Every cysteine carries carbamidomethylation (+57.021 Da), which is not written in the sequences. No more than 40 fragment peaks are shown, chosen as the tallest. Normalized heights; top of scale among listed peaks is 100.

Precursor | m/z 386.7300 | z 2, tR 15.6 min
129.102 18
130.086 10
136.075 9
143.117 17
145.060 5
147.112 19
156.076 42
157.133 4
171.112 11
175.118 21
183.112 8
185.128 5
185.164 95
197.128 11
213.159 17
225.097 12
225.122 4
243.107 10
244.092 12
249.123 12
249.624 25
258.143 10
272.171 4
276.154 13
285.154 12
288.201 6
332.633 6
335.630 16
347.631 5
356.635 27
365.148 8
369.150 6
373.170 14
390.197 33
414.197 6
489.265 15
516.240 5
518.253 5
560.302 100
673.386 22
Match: VIAVNEK
Est. probability: 99%
Mods: none | Molecular formula: C34H61N9O11 | Precursor mass error: -4.7 ppm | Explained intensity: 64% | Observed mass: 771.445 Da | Order not fixed by the main ion series: none
Peak identities: {"129.102": "y1-H2O", "130.086": "y1-NH3", "143.117": "internal-AV-CO", "147.112": "y1", "157.133": "internal-IA-CO", "171.112": "internal-AV", "185.128": "internal-IA", "185.164": "a2", "213.159": "b2", "244.092": "internal-NE", "258.143": "y2-H2O", "276.154": "y2", "285.154": "internal-AVN", "373.170": "y3-NH3", "390.197": "y3", "414.197": "internal-AVNE", "489.265": "y4", "560.302": "y5", "673.386": "y6"}

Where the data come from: This sample is of Mus musculus origin. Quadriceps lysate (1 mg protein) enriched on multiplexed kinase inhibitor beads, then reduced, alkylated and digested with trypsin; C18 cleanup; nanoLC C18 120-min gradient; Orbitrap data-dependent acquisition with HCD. Sample details: strain: C57BL/6J; material: quadriceps muscle; extract: multiplexed kinase inhibitor bead enrichment. Peptides were produced with trypsin as the protease. Spectra were acquired by HCD fragmentation; the instrument was Q Exactive HF.